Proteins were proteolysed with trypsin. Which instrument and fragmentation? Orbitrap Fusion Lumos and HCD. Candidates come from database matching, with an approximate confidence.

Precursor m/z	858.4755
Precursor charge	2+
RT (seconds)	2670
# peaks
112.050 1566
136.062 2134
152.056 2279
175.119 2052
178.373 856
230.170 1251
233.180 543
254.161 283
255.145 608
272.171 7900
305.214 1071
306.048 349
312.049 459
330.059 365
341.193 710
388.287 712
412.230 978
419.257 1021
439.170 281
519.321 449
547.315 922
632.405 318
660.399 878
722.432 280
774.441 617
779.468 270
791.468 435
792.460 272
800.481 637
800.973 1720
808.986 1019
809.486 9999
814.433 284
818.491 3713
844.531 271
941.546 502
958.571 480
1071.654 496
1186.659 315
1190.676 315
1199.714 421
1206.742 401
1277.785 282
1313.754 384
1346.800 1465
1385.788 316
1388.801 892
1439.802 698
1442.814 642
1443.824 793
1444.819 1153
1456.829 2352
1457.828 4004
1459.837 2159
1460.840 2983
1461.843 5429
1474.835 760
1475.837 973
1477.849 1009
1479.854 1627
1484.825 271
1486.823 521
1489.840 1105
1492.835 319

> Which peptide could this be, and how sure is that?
{"[TMTpro]-NQINK[TMTpro]AS[Phospho]PR": "99%"}

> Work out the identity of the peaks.
175.119 is y1 | 254.161 is y2-H2O | 255.145 is y2-NH3 | 272.171 is y2 | 305.214 is tag ion | 341.193 is y3-H3PO4 | 412.230 is y4-H3PO4 | 419.257 is b1 | 439.170 is y3 | 519.321 is a2 | 547.315 is b2 | 632.405 is a3 | 660.399 is b3 | 722.432 is b8-H3PO4 2+ | 774.441 is b4 | 809.486 is p-H3PO4 2+ | 844.531 is y5-H3PO4 | 958.571 is y6-H3PO4 | 1071.654 is y7-H3PO4 | 1199.714 is y8-H3PO4 | 1206.742 is b5 | 1277.785 is b6 | 1346.800 is b7-H3PO4

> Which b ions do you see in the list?
b1, b2, b3, b4, b5 and b6.